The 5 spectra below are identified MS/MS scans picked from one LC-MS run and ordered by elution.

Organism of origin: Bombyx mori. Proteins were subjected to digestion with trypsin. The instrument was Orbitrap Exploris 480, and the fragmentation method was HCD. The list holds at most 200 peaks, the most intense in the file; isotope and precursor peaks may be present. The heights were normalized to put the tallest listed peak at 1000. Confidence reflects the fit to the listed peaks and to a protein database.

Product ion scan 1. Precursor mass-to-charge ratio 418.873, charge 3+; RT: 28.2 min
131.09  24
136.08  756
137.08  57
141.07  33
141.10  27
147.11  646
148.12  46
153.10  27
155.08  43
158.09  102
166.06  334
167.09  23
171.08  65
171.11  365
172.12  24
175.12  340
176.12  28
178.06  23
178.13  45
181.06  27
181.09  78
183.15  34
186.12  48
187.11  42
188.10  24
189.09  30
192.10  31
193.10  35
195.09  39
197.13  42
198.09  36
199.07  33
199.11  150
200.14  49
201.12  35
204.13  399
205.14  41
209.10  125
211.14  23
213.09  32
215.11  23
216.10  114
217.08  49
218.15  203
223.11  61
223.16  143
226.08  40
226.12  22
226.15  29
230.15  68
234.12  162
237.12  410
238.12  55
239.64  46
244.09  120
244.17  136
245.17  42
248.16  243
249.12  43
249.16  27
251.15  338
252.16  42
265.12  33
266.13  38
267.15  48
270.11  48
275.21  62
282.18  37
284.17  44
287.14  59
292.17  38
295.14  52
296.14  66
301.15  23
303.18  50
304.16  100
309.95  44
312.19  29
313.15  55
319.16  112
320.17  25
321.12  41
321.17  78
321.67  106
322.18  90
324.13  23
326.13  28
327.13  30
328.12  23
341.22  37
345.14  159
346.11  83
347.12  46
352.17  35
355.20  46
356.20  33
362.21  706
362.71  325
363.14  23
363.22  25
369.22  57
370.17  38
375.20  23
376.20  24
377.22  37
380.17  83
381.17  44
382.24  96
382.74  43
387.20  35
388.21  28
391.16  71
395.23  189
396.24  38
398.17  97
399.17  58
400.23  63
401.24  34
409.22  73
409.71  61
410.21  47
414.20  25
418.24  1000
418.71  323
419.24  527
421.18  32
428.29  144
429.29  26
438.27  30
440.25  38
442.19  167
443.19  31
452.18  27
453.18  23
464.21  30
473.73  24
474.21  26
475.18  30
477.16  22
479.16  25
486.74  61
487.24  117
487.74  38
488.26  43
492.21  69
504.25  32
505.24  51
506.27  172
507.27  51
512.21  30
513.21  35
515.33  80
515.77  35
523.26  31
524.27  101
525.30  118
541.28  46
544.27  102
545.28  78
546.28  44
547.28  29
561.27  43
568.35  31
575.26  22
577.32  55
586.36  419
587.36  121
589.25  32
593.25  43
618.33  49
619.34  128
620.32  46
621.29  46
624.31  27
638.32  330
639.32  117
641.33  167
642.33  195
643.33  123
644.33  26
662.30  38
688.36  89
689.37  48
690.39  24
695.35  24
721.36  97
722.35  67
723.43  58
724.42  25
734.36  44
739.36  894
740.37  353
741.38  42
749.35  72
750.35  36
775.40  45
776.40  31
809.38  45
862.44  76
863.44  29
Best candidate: TYQSSYSYKK
Confidence: 98%
What each peak is: {"147.11": "y1+", "275.21": "y2+", "438.27": "y3+", "525.30": "y4+", "775.40": "y6+", "862.44": "y7+", "265.12": "b2+", "486.74": "y8-H2O++", "487.24": "y8-NH3++", "237.12": "a2+", "136.08": "imm Y", "137.08": "imm Y isotope", "148.12": "y1+ isotope", "487.74": "y8-NH3++ isotope", "776.40": "y6+ isotope", "863.44": "y7+ isotope"}
Probable second peptide in the scan: IHASPIAK (2+), giving y2+ 218.15, b2+ 251.15, b4+ 409.22, y4+ 428.29, y6+ 586.36, b7+ 690.39

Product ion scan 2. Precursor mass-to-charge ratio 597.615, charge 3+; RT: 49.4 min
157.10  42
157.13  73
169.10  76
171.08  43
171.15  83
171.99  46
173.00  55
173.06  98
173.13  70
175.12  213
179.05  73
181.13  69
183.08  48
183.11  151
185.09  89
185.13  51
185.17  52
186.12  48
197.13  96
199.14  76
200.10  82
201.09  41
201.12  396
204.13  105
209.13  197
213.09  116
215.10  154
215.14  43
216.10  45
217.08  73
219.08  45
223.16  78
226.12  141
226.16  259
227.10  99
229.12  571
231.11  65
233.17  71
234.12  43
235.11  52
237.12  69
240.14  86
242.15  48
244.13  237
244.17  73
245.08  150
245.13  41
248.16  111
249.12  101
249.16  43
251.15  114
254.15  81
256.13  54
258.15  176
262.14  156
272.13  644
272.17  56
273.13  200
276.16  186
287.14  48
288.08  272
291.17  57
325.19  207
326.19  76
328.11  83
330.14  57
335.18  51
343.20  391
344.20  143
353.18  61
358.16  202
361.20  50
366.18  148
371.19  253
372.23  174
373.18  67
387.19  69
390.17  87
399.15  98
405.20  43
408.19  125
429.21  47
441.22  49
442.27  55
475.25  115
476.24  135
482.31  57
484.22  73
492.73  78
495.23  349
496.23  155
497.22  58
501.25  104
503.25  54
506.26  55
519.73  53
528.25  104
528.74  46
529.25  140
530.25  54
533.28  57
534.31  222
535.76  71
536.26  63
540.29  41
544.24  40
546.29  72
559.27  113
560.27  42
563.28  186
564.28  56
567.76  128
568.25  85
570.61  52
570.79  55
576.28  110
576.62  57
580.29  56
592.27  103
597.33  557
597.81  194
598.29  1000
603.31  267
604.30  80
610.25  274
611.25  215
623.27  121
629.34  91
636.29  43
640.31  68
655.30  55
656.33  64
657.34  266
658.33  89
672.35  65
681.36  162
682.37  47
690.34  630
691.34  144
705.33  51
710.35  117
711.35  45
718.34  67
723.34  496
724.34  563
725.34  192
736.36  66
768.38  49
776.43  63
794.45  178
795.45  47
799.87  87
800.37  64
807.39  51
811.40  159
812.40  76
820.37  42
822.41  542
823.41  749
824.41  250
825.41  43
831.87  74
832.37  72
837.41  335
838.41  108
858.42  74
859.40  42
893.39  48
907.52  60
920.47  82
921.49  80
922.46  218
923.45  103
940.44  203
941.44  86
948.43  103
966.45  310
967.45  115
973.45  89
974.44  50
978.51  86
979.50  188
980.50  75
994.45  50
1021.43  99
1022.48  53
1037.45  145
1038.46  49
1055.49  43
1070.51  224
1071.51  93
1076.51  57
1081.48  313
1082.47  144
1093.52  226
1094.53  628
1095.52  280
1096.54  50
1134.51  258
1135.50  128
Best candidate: KYDLHPDDAIM[+15.9949]AEEK
Confidence: 90%
What each peak is: {"276.16": "y2+", "405.20": "y3+", "476.24": "y4+", "623.27": "y5+", "736.36": "y6+", "807.39": "y7+", "1037.45": "y9+", "1134.51": "y10+", "567.76": "y10++", "636.29": "y11++", "831.87": "y14++", "657.34": "b5+", "492.73": "b8++", "1055.49": "b9+", "528.25": "b9++", "258.15": "y2-H2O+", "387.19": "y3-H2O+", "718.34": "y6-H2O+", "858.42": "y8-CH4SO+", "973.45": "y9-CH4SO+", "1070.51": "y10-CH4SO+", "535.76": "y10-CH4SO++", "390.17": "b3-NH3+", "503.25": "b4-NH3+", "640.31": "b5-NH3+", "519.73": "b9-NH3++", "629.34": "a5+", "576.28": "precursor-CH4SO+++", "528.74": "b9++ isotope", "536.26": "y10-CH4SO++ isotope", "568.25": "y10++ isotope", "576.62": "precursor-CH4SO+++ isotope", "832.37": "y14++ isotope", "1038.46": "y9+ isotope", "1071.51": "y10-CH4SO+ isotope", "1135.50": "y10+ isotope"}
Probable second peptide in the scan: LDEFSGANVDK (2+), giving b2+ 229.12, y2+ 262.14, b3+ 358.16, y4+ 475.25, y5+ 546.29, b5+ 592.27, y6+ 603.31, y7+ 690.34, y8+ 837.41, y9+ 966.45, y10+ 1081.48

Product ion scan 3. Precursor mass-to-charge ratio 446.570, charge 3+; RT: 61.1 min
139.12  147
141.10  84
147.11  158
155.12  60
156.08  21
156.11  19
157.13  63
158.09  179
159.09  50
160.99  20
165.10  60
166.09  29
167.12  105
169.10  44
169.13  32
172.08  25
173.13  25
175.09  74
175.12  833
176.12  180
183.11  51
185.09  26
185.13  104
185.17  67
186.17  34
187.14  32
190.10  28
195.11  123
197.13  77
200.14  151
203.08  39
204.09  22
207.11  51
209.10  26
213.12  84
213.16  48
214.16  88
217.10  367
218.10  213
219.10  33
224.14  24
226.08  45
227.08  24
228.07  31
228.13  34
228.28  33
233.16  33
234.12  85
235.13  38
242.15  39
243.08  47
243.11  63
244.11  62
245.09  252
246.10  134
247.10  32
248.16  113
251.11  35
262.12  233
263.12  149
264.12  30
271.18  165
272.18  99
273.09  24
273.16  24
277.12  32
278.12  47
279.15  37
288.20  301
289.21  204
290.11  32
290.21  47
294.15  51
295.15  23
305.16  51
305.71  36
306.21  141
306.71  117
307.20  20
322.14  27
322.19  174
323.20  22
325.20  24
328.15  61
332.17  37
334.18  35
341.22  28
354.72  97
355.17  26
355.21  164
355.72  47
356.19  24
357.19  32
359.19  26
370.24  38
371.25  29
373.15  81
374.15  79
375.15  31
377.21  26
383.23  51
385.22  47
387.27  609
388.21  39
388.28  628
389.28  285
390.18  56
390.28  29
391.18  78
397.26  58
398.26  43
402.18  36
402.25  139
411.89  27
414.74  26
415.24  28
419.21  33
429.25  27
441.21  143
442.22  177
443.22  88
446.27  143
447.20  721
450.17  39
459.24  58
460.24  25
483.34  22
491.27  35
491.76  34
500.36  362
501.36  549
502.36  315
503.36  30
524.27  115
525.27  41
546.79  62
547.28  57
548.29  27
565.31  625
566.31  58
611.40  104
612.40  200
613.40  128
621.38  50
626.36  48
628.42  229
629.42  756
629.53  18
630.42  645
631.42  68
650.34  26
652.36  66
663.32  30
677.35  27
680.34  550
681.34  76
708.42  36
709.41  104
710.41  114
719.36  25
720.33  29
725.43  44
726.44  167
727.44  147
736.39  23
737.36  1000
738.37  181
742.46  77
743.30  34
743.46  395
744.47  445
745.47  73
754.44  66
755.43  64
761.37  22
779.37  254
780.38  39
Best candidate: NIETDLKFETK
Confidence: 90%
What each peak is: {"147.11": "y1+", "248.16": "y2+", "377.21": "y3+", "524.27": "y4+", "652.36": "y5+", "383.23": "y6++", "491.27": "y8++", "228.13": "b2+", "359.19": "y3-H2O+", "546.79": "y9-H2O++", "200.14": "a2+", "547.28": "y9-H2O++ isotope"}
Probable second peptide in the scan: FNQIVLR (2+), giving y1+ 175.12, b2+ 262.12, y2+ 288.20, y3+ 387.27, b3+ 390.18, y4+ 500.36, y5+ 628.42, y6+ 742.46

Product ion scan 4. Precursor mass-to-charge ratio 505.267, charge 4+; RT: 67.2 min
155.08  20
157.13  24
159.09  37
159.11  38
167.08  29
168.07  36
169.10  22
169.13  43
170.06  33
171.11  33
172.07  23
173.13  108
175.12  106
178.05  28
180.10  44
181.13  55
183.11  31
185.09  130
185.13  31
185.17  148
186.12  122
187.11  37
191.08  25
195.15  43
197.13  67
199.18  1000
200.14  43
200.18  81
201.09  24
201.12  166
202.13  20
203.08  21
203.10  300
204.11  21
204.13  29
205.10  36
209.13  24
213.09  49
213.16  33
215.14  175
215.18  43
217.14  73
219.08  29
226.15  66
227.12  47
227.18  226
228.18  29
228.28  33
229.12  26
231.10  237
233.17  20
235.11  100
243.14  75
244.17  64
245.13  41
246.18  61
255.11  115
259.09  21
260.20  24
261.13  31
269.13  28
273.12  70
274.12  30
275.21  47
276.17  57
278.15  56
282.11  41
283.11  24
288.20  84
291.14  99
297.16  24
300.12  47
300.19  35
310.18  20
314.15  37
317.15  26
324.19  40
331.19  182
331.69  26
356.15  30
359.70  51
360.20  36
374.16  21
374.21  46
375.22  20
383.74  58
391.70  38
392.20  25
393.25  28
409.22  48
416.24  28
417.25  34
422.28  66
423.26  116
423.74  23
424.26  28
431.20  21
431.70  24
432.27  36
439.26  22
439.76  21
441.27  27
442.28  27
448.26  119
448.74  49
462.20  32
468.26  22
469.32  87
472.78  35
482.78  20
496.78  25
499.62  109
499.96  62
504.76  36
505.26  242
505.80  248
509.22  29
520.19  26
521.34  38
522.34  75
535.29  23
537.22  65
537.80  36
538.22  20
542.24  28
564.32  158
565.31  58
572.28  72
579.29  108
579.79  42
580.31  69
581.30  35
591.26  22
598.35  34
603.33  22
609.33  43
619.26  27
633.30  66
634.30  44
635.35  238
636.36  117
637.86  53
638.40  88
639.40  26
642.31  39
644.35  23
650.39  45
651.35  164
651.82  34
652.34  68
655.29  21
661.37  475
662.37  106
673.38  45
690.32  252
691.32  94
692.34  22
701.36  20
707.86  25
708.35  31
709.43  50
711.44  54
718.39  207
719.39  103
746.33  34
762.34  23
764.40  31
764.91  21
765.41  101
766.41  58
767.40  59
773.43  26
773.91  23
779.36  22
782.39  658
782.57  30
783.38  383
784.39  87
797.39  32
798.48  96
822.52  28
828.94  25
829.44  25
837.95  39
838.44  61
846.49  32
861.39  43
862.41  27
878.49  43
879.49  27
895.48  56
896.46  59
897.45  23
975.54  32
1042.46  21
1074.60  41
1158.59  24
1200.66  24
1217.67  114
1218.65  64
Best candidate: TEIEEAKPNGALDEVFKK
Confidence: 90%
What each peak is: {"275.21": "y2+", "422.28": "y3+", "521.34": "y4+", "650.39": "y5+", "765.41": "y6+", "878.49": "y7+", "374.21": "y10+++", "1217.67": "y11+", "609.33": "y11++", "673.38": "y12++", "773.43": "y14++", "837.95": "y15++", "231.10": "b2+", "1200.66": "y11-NH3+", "764.40": "y14-H2O++", "828.94": "y15-H2O++", "213.09": "b2-H2O+", "655.29": "b6-H2O+", "203.10": "a2+", "204.11": "a2+ isotope", "766.41": "y6+ isotope", "838.44": "y15++ isotope", "879.49": "y7+ isotope"}

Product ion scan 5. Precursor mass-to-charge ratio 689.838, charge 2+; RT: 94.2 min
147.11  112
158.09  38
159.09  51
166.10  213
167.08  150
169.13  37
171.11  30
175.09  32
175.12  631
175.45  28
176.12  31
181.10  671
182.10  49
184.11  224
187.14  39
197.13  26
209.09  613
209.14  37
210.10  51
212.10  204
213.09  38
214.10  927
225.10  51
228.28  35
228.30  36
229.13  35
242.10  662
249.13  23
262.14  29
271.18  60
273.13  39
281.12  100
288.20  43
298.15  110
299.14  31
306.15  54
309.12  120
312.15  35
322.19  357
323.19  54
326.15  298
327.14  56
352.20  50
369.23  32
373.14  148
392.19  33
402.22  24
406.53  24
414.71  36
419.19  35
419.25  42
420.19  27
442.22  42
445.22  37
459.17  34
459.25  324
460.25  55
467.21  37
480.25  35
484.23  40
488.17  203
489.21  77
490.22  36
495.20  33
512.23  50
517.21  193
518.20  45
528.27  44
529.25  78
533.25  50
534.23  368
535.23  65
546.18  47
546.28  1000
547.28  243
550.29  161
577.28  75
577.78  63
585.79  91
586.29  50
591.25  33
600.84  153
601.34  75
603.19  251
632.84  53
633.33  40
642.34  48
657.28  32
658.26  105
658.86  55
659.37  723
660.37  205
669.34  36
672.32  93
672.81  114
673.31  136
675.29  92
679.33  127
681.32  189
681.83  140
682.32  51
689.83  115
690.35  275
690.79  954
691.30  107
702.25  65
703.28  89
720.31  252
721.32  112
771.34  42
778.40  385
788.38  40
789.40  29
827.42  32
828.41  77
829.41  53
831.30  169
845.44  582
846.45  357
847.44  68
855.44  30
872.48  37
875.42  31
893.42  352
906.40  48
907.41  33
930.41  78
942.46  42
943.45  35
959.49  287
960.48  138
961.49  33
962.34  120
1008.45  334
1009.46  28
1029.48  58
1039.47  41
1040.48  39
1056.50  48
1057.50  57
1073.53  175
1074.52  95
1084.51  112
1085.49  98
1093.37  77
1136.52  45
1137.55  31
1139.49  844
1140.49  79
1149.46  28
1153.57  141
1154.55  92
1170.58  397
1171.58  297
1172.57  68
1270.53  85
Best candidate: [-17.0265]-QPPNNWLSHFR
Confidence: 99%
What each peak is: {"175.12": "y1+", "322.19": "y2+", "459.25": "y3+", "546.28": "y4+", "659.37": "y5+", "845.44": "y6+", "959.49": "y7+", "480.25": "y7++", "1073.53": "y8+", "1170.58": "y9+", "585.79": "y9++", "209.09": "b2+", "306.15": "b3+", "534.23": "b5+", "720.31": "b6+", "1057.50": "b9+", "529.25": "b9++", "158.09": "y1-NH3+", "442.22": "y3-NH3+", "528.27": "y4-H2O+", "642.34": "y5-NH3+", "828.41": "y6-NH3+", "414.71": "y6-NH3++", "942.46": "y7-NH3+", "1056.50": "y8-NH3+", "1153.57": "y9-NH3+", "577.28": "y9-NH3++", "517.21": "b5-NH3+", "703.28": "b6-NH3+", "1039.47": "b9-H2O+", "181.10": "a2+", "681.32": "precursor-NH3++", "689.83": "precursor++", "184.11": "int PN-CO", "212.10": "int PN", "225.10": "int SH", "326.15": "int PNN", "512.23": "int PNNW", "159.09": "imm W", "176.12": "y1+ isotope", "182.10": "a2+ isotope", "210.10": "b2+ isotope", "323.19": "y2+ isotope", "460.25": "y3+ isotope", "518.20": "b5-NH3+ isotope", "535.23": "b5+ isotope", "547.28": "y4+ isotope", "577.78": "y9-NH3++ isotope", "586.29": "y9++ isotope", "660.37": "y5+ isotope", "681.83": "precursor-NH3++ isotope", "682.32": "precursor-NH3++ 2nd isotope", "721.32": "b6+ isotope", "829.41": "y6-NH3+ isotope", "846.45": "y6+ isotope", "847.44": "y6+ 2nd isotope", "943.45": "y7-NH3+ isotope", "1040.48": "b9-H2O+ isotope", "1171.58": "y9+ isotope"}